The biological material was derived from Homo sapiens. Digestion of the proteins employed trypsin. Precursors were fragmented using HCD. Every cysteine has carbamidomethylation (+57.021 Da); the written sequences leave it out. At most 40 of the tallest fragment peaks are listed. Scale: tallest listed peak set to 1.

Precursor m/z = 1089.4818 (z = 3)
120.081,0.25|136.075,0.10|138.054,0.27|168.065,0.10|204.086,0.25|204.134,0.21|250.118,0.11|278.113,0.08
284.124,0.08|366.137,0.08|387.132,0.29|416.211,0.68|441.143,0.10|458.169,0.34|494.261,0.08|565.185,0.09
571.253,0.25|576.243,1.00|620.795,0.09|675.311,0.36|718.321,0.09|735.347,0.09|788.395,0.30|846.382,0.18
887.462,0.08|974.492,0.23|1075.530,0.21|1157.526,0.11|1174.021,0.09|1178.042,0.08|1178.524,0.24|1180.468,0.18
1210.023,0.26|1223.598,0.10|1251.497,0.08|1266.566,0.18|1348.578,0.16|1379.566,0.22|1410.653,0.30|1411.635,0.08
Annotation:
- 204.134: y2
- 416.211: y4
- 576.243: y5
- 675.311: y6
- 788.395: y7
- 887.462: y8
- 974.492: y9
- 1075.530: y10
- 1410.653: y13
- 278.113: b2
- 565.185: b5
- 1180.468: b11
- 1251.497: b12
- 1379.566: b13
- 250.118: a2
- 136.075: imm. Y
Assignment: NYDGDVQSDSVAQGYGSLGMM(+15.99)TSVLVCPDGK - 45%; or NYDGDVQSDSVAQGYGSLGM(+15.99)MTSVLVCPDGK - 40%
The doubt is over which residue is modified.
From protein: Isocitrate dehydrogenase [NADP] cytoplasmic (IDH1, O75874); Position in protein: 271-301; Species: Homo sapiens; Measured neutral mass: 3265.424 Da